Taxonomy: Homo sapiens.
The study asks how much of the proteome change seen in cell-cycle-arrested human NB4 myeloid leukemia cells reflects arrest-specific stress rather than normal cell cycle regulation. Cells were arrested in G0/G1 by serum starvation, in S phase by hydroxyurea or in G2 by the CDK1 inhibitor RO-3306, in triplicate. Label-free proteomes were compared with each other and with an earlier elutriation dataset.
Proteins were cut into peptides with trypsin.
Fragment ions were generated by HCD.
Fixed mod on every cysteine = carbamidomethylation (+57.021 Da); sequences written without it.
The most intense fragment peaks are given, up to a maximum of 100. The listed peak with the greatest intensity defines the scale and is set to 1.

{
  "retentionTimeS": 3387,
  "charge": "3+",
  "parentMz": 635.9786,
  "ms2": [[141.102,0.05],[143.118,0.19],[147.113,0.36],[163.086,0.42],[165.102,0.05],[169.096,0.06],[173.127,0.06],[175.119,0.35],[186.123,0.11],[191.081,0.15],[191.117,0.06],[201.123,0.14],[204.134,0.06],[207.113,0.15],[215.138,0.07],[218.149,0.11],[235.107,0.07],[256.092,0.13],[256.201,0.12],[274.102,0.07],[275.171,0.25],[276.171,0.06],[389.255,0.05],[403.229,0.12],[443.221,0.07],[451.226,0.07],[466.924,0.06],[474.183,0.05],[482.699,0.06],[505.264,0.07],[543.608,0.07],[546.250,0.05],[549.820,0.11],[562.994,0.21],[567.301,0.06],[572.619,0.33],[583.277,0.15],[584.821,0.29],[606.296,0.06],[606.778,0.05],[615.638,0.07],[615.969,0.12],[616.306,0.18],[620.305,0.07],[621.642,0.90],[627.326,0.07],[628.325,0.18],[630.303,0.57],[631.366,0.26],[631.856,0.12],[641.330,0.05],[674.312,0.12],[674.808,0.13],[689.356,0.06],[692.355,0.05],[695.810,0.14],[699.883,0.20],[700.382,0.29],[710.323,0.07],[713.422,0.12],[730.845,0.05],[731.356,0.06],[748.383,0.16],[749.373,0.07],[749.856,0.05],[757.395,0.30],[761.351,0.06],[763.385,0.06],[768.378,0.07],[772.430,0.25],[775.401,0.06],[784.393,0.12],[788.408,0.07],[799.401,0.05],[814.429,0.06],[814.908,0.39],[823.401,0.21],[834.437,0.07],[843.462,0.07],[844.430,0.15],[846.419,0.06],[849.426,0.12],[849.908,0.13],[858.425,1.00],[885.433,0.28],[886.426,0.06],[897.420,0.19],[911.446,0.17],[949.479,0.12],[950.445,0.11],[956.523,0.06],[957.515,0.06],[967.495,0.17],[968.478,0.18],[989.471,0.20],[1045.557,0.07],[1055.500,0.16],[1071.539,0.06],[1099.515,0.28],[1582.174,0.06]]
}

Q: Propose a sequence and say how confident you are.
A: (carb)-FSDDHYRVAGAQIQGAK (prob. 0.99)

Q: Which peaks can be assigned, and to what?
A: 147.11 is y1, 163.09 is a1, 191.08 is b1, 201.12 is y2-NH3, 218.15 is y2, 275.17 is y3, 403.23 is y4, 474.18 is b7-NH3++, 482.70 is b7++, 505.26 is y14+++, 543.61 is y15+++, 549.82 is y11++, 572.62 is y16+++, 630.30 is prec-NH3+++, 695.81 is b12++, 699.88 is y13++, 700.38 is y13++ iso1, 748.38 is y14-H2O++, 757.40 is y14++, 772.43 is y8, 814.91 is y15++, 843.46 is y9, 849.43 is y16-H2O++, 849.91 is y16-NH3++, 858.43 is y16++